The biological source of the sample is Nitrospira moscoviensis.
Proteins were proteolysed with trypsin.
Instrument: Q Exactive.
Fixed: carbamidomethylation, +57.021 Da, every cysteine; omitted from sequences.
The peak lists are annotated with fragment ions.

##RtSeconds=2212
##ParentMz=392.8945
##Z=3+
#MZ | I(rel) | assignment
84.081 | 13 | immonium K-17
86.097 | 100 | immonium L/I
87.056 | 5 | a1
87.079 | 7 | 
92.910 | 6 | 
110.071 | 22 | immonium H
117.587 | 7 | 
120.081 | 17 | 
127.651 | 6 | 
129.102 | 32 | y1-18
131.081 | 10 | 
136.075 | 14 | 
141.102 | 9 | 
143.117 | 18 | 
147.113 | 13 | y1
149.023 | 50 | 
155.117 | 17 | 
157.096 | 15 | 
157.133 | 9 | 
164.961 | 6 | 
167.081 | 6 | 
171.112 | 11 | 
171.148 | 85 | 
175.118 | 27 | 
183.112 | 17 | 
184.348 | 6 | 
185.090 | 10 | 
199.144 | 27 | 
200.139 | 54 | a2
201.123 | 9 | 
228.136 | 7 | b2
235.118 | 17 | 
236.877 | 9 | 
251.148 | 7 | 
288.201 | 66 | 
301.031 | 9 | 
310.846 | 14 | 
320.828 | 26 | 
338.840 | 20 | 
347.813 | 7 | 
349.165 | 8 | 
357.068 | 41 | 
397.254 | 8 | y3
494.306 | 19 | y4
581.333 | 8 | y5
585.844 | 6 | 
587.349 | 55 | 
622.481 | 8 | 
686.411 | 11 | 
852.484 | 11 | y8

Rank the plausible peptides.
NLPSALSPHIK
Certainty: confident, 99%

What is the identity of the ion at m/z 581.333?
The peak at m/z 581.333 is y5: the last 5 residues (SPHIK), charge 1+.

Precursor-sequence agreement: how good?
Error in ppm: -3.9 (calculated m/z 392.8960).

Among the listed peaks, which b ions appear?
b2.

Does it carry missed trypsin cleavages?
No, none.